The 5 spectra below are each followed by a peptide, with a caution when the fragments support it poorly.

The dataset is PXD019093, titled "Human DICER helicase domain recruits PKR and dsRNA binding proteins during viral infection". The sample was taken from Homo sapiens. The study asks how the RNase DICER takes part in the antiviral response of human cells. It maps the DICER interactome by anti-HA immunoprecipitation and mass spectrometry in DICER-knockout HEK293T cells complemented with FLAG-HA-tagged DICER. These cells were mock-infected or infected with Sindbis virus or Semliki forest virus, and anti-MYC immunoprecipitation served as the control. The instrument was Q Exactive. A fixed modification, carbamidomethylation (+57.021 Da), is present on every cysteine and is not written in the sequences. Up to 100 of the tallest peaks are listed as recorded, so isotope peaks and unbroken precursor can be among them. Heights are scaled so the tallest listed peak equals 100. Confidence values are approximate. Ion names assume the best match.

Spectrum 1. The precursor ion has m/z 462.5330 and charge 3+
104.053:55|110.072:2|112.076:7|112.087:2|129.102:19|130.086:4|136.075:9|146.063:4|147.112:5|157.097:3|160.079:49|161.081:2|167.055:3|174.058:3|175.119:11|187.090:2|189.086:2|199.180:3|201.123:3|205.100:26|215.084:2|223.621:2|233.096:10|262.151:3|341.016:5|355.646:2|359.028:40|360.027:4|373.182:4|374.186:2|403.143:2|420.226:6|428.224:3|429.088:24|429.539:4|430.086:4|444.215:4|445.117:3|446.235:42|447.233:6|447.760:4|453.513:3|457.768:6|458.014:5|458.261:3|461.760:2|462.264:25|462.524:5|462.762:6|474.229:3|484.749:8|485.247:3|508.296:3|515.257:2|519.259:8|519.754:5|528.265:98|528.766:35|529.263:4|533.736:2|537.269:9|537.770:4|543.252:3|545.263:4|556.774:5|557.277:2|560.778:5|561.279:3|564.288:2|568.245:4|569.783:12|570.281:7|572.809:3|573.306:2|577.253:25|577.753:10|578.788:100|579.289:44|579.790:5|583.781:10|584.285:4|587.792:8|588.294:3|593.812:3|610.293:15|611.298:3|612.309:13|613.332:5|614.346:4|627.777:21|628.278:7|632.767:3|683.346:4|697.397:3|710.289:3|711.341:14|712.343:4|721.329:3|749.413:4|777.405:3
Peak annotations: y11-H3PO4++ = 578.788 | y10-H3PO4++ = 528.265 | imm. M = 104.053 | y11-H3PO4++ M+1 = 579.289 | y4 = 446.235 | y10-H3PO4++ M+1 = 528.766 | a2 = 205.100 | y10++ = 577.253 | y11++ = 627.777 | y6-H3PO4 = 612.309 | y1 = 175.119 | b2 = 233.096 | y10++ M+1 = 577.753 | y9-H3PO4++ = 484.749 | y11++ M+1 = 628.278 | y4 M+1 = 447.233 | y8-H3PO4++ = 420.226 | y11-H3PO4++ M+2 = 579.790 | y10-H3PO4++ M+2 = 529.263 | y7-H3PO4 = 683.346 | internal-SERA = 444.215 | y10-H2O++ = 568.245 | internal-SER = 373.182 | y2 = 262.151 | y6 = 710.289 | y9-H3PO4++ M+1 = 485.247 | y4-H2O = 428.224 | internal-TSER = 474.229 | y9++ = 533.736 | b2-H2O = 215.084 | imm. R-NH3 = 112.087 | y6++ = 355.646 | y4++ = 223.621 | y5-H3PO4 = 515.257 | internal-TS = 189.086
Best match: MTSERAPS[Phospho]PSSR
Certainty: confident, 99%

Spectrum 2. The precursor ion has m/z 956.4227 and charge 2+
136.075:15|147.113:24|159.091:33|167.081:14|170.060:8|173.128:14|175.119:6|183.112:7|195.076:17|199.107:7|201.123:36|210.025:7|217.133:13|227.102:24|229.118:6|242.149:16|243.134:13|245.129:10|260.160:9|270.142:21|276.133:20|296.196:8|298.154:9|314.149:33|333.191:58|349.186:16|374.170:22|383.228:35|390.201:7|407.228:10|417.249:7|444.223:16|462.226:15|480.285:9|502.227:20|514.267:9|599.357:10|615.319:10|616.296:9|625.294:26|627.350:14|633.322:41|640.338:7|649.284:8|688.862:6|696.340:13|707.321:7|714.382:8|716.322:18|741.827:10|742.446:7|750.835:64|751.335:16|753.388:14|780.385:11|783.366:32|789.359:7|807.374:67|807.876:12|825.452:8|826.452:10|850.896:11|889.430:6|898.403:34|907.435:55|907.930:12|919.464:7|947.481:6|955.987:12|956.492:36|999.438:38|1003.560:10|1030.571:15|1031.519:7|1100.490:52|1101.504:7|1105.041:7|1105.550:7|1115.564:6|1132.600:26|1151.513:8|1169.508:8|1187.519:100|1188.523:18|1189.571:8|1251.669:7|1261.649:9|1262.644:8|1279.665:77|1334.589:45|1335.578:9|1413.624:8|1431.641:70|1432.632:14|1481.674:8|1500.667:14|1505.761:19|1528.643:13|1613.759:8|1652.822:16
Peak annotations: y10 = 1187.519 | y12 = 1431.641 | y14-H3PO4++ = 807.374 | y13-H3PO4++ = 750.835 | y2 = 333.191 | parent-H3PO4++ = 907.435 | y9 = 1100.490 | y11 = 1334.589 | y8 = 999.438 | b2 = 201.123 | b4-H3PO4 = 383.228 | imm. W = 159.091 | y6 = 783.366 | y4 = 625.294 | y1 = 147.113 | y10 M+1 = 1188.523 | y12++ = 716.322 | y13-H3PO4++ M+1 = 751.335 | y3-H2O = 444.223 | imm. Y = 136.075 | a2 = 173.128 | y13-H3PO4 = 1500.667 | b6-H3PO4 = 627.350 | y12 M+1 = 1432.632 | internal-PF-CO = 217.133 | y5 = 696.340 | y14-H3PO4++ M+1 = 807.876 | parent-H3PO4++ M+1 = 907.930 | y15-H3PO4++ = 850.896 | internal-PF = 245.129 | y11 M+1 = 1335.578 | b5-H3PO4 = 480.285 | y12-H2O = 1413.624 | y14-H3PO4 = 1613.759 | b14-H3PO4 = 1481.674 | y10-H2O = 1169.508 | internal-PFSTTD = 649.284 | b3-H2O = 296.196 | b7-H3PO4 = 714.382 | b12-H3PO4 = 1189.571 | y9 M+1 = 1101.504 | b2-H2O = 183.112 | b6-H2O = 707.321
Best match: ISLS[Phospho]PFSTTDSAYEWK
Certainty: confident, 99%

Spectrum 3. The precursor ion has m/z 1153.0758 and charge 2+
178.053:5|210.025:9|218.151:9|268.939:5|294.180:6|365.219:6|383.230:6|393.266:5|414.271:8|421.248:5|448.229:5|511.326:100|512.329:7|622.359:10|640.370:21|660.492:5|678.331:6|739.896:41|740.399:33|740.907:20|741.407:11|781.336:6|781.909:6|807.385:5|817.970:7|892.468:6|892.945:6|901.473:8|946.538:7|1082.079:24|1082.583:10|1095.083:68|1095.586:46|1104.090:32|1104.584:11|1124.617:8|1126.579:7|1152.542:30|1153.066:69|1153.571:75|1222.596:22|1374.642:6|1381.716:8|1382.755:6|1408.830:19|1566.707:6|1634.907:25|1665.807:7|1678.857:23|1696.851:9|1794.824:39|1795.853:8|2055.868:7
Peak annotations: no ion series assigned
Best match: unidentified

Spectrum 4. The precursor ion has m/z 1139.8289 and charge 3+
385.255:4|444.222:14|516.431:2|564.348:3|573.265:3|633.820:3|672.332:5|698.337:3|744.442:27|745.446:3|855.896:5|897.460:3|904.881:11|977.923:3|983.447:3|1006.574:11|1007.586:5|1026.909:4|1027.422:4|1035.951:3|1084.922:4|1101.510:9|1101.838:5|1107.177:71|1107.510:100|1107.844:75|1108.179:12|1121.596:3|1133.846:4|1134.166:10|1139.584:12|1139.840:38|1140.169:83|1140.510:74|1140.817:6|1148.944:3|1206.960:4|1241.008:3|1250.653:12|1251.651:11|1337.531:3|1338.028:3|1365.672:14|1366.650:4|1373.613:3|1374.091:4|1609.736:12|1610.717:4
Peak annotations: no ion series assigned
Best match: no confident match

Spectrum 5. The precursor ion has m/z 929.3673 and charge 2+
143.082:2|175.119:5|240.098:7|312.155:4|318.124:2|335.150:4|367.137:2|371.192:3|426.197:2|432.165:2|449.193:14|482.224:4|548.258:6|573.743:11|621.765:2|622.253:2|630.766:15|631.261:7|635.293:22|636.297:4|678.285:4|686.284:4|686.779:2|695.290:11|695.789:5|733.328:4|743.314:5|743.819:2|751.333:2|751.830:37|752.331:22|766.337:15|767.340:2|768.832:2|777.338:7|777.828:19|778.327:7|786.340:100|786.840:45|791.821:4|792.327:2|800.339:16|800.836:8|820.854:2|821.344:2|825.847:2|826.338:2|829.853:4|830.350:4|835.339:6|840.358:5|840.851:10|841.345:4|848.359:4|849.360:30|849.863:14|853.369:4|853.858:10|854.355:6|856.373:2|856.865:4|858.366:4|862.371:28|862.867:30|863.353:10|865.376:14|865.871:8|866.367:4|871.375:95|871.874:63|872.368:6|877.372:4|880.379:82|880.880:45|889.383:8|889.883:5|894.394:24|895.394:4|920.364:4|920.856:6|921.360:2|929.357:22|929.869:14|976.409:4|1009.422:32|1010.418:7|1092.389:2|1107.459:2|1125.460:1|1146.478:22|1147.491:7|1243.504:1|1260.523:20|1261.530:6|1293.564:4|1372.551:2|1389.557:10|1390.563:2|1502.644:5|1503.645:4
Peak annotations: y13-H3PO4++ = 786.340 | parent-H3PO4++ = 880.379 | y13-H3PO4++ M+1 = 786.840 | parent-H3PO4++ M+1 = 880.880 | y12++ = 751.830 | y8 = 1009.422 | y7 = 894.394 | y5 = 635.293 | y12++ M+1 = 752.331 | parent++ = 929.357 | y9 = 1146.478 | y10 = 1260.523 | y10++ = 630.766 | y6 = 766.337 | y3 = 449.193 | parent++ M+1 = 929.869 | y11++ = 695.290 | y9++ = 573.743 | y11 = 1389.557 | y8 M+1 = 1010.418 | y10++ M+1 = 631.261 | y9 M+1 = 1147.491 | y10 M+1 = 1261.530 | y4 = 548.258 | parent-NH3++ = 920.856 | y11++ M+1 = 695.789 | y12-NH3++ = 743.314 | y1 = 175.119 | y12 = 1502.644 | y2 = 335.150 | y11-H2O++ = 686.284 | y14-H3PO4++ M+1 = 830.350 | y7 M+1 = 895.394 | y7-NH3 = 877.372 | y12 M+1 = 1503.645 | y14-H3PO4++ = 829.853 | parent-H2O++ = 920.364 | y5 M+1 = 636.297 | b4-H3PO4 = 371.192 | parent-NH3++ M+1 = 921.360 | y10-NH3++ = 622.253 | y6 M+1 = 767.340 | y11-H2O++ M+1 = 686.779 | y3-NH3 = 432.165 | y11 M+1 = 1390.563 | y12-NH3++ M+1 = 743.819 | y2-NH3 = 318.124 | b7-H3PO4 = 751.333 | y10-H2O++ = 621.765 | internal-NHD = 367.137 | y11-NH3 = 1372.551 | b10-H3PO4 = 1125.460 | y10-NH3 = 1243.504
Best match: TSS[Phospho]LENHDQMSVNCR
Certainty: confident, 99%